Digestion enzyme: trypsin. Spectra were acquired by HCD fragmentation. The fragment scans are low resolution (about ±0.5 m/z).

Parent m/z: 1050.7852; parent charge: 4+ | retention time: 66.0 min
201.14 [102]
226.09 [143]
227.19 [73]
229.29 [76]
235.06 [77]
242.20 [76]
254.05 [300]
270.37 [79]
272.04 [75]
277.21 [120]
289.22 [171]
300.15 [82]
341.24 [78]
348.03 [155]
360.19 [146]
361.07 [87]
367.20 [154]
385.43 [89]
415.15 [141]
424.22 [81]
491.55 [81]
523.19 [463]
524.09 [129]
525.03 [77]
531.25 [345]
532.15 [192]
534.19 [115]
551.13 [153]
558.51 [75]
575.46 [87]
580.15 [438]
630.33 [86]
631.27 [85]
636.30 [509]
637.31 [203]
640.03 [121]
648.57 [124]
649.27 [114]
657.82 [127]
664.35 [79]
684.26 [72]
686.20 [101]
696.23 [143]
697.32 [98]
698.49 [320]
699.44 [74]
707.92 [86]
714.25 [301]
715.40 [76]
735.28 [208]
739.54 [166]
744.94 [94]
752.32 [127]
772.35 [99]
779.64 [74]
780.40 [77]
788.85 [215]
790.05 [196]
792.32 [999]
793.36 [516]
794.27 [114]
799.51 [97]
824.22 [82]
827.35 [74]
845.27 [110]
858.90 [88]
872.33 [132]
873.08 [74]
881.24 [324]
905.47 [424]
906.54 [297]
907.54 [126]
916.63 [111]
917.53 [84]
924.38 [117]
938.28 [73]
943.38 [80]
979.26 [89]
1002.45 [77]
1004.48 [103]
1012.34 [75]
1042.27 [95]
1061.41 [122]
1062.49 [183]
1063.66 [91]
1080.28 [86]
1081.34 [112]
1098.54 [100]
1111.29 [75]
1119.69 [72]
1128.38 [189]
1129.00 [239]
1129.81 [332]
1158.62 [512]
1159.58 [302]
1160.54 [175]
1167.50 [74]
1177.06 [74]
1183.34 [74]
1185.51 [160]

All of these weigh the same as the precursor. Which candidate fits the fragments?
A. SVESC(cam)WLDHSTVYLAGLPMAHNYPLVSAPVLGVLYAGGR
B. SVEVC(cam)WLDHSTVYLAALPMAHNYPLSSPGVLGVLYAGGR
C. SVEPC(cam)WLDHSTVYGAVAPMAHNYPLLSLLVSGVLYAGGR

Candidate B, SVEVC(cam)WLDHSTVYLAALPMAHNYPLSSPGVLGVLYAGGR. b and y ions matched: 11 for A, 27 for B and 7 for C.

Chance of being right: 99%
Marked peaks: [(272.04, "y3-NH3+"), (289.22, "y3+"), (360.19, "y4+"), (415.15, "b4+"), (523.19, "y5+"), (524.09, "y5+ isotope"), (531.25, "y11++"), (636.30, "y6+"), (637.31, "y6+ isotope"), (735.28, "y7+"), (788.85, "b13++"), (792.32, "y8+"), (793.36, "y8+ isotope"), (905.47, "y9+"), (906.54, "y9+ isotope"), (916.63, "b16++"), (979.26, "y19++"), (1004.48, "y10+"), (1080.28, "y21++"), (1119.69, "y22-H2O++"), (1129.00, "y22++"), (1158.62, "y12+"), (1159.58, "y12+ isotope"), (1185.51, "a10+ or y23++")]